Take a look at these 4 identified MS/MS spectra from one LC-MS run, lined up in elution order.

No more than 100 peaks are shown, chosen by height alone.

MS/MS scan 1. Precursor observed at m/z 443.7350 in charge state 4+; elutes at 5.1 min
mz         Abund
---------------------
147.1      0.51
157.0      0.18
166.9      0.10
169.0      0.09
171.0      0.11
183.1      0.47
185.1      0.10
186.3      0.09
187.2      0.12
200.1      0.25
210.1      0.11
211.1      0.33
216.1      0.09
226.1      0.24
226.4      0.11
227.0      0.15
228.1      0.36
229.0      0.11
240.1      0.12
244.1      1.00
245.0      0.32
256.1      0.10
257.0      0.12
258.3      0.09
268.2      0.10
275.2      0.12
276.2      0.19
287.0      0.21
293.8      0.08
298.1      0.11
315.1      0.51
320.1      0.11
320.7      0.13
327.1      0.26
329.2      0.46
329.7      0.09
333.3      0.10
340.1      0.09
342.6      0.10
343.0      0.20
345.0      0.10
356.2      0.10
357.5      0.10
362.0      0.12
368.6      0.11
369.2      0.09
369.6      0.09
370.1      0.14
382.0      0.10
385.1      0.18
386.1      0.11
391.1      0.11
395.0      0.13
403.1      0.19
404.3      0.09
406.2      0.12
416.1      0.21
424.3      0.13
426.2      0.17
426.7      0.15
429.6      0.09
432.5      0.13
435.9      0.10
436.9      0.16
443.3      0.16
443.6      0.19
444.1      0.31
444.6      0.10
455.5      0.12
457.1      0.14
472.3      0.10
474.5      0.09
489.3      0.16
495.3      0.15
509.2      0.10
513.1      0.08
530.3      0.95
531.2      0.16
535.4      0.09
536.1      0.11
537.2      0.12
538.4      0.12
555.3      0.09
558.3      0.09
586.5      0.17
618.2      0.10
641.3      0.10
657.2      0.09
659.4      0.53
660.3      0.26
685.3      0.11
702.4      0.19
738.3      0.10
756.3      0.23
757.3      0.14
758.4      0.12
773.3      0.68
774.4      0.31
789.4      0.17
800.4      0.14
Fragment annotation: 147.1 (y1), 244.1 (y2), 800.4 (y15(2+)), 530.3 (b6), 659.4 (b13(2+)), 531.2 (b6 M+1)
Proposed sequence: NGSTLGLKSQNGC(+57.02)IPPK selected as M+1 (95%)
Species: Homo sapiens
Observed mass: 1770.911 Da (M+1 peak)

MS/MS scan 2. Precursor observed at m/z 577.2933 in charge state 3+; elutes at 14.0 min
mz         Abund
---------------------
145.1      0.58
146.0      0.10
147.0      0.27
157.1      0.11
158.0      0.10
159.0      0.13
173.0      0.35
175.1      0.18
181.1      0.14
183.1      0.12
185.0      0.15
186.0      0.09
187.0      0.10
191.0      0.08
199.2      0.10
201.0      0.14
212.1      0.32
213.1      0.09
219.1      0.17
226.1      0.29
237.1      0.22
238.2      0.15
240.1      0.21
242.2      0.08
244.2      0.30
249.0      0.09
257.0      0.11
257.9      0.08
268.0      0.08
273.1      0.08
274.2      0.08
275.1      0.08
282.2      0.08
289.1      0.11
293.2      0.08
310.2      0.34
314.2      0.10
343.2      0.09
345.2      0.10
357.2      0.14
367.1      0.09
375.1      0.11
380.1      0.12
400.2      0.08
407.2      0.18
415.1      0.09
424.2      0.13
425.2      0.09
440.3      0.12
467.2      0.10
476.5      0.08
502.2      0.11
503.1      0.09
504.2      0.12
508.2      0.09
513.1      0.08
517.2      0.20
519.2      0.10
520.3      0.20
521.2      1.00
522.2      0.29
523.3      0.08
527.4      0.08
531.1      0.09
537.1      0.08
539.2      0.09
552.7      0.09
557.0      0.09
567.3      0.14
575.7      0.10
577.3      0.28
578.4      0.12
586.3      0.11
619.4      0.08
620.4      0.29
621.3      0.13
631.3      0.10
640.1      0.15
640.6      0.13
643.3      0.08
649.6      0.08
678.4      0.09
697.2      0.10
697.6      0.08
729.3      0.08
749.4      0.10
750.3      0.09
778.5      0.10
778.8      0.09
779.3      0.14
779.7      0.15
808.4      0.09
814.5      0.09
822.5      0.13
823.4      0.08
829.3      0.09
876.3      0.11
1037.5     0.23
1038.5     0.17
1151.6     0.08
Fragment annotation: 147.0 (y1), 310.2 (y2), 424.2 (y3), 521.2 (y4), 620.4 (y5), 749.4 (y6), 1037.5 (y8), 519.2 (y8(2+)), 697.6 (y11(2+)), 778.8 (y12(2+)), 173.0 (b2), 407.2 (y3-17), 504.2 (y4-17), 145.1 (a2), 522.2 (y4 M+1), 621.3 (y5 M+1), 1038.5 (y8 M+1)
Proposed sequence: ATYDKLC(+57.02)KEVPNYK selected as M+1 (99%)
Species: Homo sapiens
Observed mass: 1728.858 Da (M+1 peak)

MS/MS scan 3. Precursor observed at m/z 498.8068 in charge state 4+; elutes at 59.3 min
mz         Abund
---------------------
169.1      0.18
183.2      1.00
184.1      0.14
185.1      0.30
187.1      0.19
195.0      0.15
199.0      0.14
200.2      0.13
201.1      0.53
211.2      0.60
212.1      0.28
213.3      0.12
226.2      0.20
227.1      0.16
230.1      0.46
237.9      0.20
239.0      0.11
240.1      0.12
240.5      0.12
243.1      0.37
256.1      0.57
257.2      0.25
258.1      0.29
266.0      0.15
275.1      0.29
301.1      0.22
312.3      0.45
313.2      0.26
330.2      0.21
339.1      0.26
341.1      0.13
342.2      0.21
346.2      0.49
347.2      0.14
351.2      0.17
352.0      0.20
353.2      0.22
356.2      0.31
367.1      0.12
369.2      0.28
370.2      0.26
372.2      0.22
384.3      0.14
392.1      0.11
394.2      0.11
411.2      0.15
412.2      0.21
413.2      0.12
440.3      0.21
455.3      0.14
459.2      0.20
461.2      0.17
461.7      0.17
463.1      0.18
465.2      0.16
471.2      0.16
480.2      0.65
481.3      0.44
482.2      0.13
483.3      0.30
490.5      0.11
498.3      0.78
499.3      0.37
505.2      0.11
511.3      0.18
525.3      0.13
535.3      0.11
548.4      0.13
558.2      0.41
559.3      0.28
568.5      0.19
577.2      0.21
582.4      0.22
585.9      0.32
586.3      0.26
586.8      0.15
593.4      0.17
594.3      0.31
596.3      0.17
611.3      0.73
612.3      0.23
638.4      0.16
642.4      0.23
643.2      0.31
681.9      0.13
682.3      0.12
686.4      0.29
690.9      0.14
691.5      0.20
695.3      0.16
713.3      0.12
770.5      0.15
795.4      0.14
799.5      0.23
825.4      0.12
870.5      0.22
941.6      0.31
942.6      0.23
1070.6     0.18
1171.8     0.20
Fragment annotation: 275.1 (y2), 346.2 (y3), 459.2 (y4), 558.2 (y5), 686.4 (y6), 799.5 (y7), 870.5 (y8), 941.6 (y9), 471.2 (y9(2+)), 535.3 (y10(2+)), 585.9 (y11(2+)), 642.4 (y12(2+)), 690.9 (y13(2+)), 243.1 (b2), 411.2 (b4), 611.3 (b6), 258.1 (y2-17), 480.2 (b5-18), 594.3 (b6-17), 612.3 (b6 M+1), 942.6 (y9 M+1)
Proposed sequence: KNPASLPLTQAALKVLAQK selected as M+1 (99%)
Species: Homo sapiens
Observed mass: 1991.198 Da (M+1 peak)

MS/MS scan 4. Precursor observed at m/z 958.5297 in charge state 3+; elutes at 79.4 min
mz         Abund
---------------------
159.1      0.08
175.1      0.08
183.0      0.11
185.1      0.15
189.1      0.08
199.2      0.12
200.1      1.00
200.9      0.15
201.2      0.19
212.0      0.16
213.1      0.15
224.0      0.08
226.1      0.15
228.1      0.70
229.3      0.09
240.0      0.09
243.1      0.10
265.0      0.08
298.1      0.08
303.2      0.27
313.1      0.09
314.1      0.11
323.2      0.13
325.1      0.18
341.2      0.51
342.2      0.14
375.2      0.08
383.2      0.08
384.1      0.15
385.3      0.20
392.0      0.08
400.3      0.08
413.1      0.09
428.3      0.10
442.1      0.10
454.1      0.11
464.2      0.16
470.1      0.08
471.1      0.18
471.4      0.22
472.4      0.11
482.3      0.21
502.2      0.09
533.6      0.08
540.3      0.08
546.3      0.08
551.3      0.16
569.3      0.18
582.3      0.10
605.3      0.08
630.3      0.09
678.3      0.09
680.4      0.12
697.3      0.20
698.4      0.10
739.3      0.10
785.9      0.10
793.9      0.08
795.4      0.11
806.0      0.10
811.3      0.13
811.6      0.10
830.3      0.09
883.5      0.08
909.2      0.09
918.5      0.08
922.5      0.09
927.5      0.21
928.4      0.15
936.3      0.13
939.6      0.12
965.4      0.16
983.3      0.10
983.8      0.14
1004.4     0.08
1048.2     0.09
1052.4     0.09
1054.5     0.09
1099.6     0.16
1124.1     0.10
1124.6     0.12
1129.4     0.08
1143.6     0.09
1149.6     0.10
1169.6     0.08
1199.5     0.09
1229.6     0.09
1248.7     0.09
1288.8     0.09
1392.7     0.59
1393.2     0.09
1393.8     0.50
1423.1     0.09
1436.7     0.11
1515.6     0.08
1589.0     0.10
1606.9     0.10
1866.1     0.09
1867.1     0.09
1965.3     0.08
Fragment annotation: 471.4 (y4), 697.3 (y6), 811.3 (y7), 939.6 (y8), 1392.7 (y12), 1866.1 (y16), 983.3 (y17(2+)), 228.1 (b2), 341.2 (b3), 428.3 (b4), 243.1 (y2-17), 582.3 (y5-18), 922.5 (y8-17), 1149.6 (y10-17), 323.2 (b3-18), 200.1 (a2), 698.4 (y6 M+1), 1867.1 (y16 M+1)
Proposed sequence: NLISPDLGVVFLNVPENLKNPEPNIK (90%)
Observed mass: 2872.567 Da

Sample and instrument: The origin of the sample is Homo sapiens. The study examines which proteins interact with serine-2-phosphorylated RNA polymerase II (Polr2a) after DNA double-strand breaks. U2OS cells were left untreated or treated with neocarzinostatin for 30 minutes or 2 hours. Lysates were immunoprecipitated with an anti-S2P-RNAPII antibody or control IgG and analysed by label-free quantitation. Sample details: strain: U2OS; material: cell lysate immunoprecipitate; treatment: neocarzinostatin; time: 2 h; antibody: control IgG; extract: immunoprecipitation, on-bead digestion. The digest was prepared with trypsin. MS instrument: Orbitrap Fusion Lumos | fragmentation: HCD. Fragment masses are of low resolution, good to about 0.5 m/z.